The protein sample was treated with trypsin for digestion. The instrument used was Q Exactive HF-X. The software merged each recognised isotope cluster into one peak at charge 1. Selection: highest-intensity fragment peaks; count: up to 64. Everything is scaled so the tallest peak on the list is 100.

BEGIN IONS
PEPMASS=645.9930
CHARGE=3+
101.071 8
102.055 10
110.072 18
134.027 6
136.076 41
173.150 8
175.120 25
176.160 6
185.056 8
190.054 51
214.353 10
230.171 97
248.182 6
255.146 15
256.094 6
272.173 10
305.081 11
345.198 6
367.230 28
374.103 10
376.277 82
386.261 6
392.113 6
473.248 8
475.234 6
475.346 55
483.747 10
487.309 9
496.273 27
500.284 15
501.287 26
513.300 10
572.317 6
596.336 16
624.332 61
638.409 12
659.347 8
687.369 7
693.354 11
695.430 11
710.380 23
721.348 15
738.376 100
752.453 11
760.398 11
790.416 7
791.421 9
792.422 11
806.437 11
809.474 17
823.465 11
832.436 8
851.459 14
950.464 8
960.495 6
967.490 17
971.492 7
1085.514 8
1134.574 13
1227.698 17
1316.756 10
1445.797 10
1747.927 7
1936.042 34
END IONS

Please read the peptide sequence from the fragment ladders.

Neutral mass 1934.957 Da (precursor m/z 645.9930, 3+).

y ladder as read from the C-terminus, with water plus a proton (19.018) as the base:
y1 175.120: +156.102 = R
y2 272.173: +97.053 = P
y4 473.248: +201.075 = possibly N + S (order not shown)
y5 572.317: +99.069 = V
y6 659.347: +87.030 = S
y7 760.398: +101.051 = T
y? 1316.756: +556.358 = unidentified residues
y? 1445.797: +129.041 = E
Difference between MH+ and the last y ion: 490.17 = unidentified residues

b ladder as read from the N-terminus, with a proton (1.007) as the base:
b1 190.054: +189.047 = M(+15.99) with the terminal +42.01
b2 305.081: +115.027 = D
b3 392.113: +87.032 = S

Given the precursor mass, the b ion at 392.113 and the y ion at 1445.797 break bonds that are 99.06 apart: V

What the steps support is (ac)-M(ox)DSVE[556.358 Da]TSV[201.075 Da]PR; they leave the rest open.

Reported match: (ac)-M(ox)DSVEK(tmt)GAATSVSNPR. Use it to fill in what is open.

556.358: K(tmt)GAA, 556.354 by calculation
201.075: SN, 201.075 by calculation
The whole peptide comes to 1934.957 Da, against 1934.957 measured.

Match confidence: 99%
Peaks accounted for: 230.171 tag ion; 190.054 b1; 175.120 y1; 255.146 y2-NH3; 305.081 b2; 760.398 y7; 1316.756 y11; 1445.797 y12; 272.173 y2; 374.103 b3-H2O; 102.055 imm. E; 659.347 y6; 473.248 y4; 572.317 y5; 392.113 b3
Likely also present: (tmt)-HEQNIDC(cam)GGGYVK(tmt), charge 3, m/z 645.66; its peaks: 376.277 y1; 475.346 y2; 496.273 b2; 624.332 b3; 638.409 y3; 695.430 y4; 738.376 b4; 752.453 y5; 809.474 y6; 851.459 b5